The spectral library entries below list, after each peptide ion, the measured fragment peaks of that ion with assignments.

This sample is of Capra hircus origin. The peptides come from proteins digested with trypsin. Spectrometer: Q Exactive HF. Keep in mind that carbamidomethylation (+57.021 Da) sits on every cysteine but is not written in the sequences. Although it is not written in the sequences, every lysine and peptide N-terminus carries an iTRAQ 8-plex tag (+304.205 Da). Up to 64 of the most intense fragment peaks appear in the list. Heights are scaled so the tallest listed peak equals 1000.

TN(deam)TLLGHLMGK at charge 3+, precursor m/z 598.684
110.071, 1000 = imm. H
110.080, 71
141.092, 67
143.107, 70
145.101, 105
147.109, 122
159.105, 76
163.112, 66
164.517, 44
167.094, 103
171.176, 52
175.120, 56
195.090, 50
201.183, 250
203.185, 157
205.190, 95
219.194, 188
221.195, 138
223.201, 57
227.428, 100
283.922, 47
305.211, 128 = whole tag
308.175, 48
323.222, 70
404.279, 59
406.260, 66 = b1
449.516, 43
451.314, 167 = y1
502.811, 48
507.800, 69
508.336, 106 = y2
521.284, 186 = b2
521.797, 63 = b7^2+
604.321, 55 = b3-H2O
621.340, 48
622.338, 92 = b3
639.377, 198 = y3
735.421, 135 = b4
848.498, 59 = b5
905.543, 201
906.526, 46
1635.679, 43
Conf.: confident